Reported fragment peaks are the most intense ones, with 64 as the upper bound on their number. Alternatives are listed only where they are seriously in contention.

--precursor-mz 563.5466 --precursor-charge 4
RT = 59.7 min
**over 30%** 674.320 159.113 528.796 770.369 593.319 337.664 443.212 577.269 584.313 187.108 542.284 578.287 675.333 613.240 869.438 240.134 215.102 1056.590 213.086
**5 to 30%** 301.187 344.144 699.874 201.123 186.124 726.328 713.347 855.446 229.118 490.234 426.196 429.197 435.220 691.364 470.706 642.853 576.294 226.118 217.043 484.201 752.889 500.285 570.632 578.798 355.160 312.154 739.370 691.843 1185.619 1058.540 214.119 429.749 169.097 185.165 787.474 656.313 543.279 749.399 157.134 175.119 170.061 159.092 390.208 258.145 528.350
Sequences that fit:
1. VDIDVPDVNVEGPDMKVKGPK (confidence 99%)
Theoretical neutral mass: 2250.1566 Da
Intensity explained: 35%
Backbone bonds with an ion: 11 of 20
Protein match: AHNAK nucleoprotein (Ahnak, E9Q616)
Protein positions: 4594-4614
Residues the ladder does not order: V1-D2, I3-D4, P6-D7, P13-K16, V17-K18, G19-K21
Assignments:
301.187	y3
528.350	y5
500.285	y9++
1056.590	y10
528.796	y10++
1185.619	y11
593.319	y11++
642.853	y12++
699.874	y13++
749.399	y14++
855.446	y16++
570.632	y16+++
215.102	b2
443.212	b4
542.284	b5
584.313	y11-H2O++
691.364	y13-NH3++
187.108	a2
312.154	int DVP
344.144	int DID
426.196	int PDVN

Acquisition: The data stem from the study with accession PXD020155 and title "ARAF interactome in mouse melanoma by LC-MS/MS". The biological source of the sample is Mus musculus. The enzyme used for digestion was trypsin. Precursors were fragmented using HCD; instrument: Q Exactive HF-X.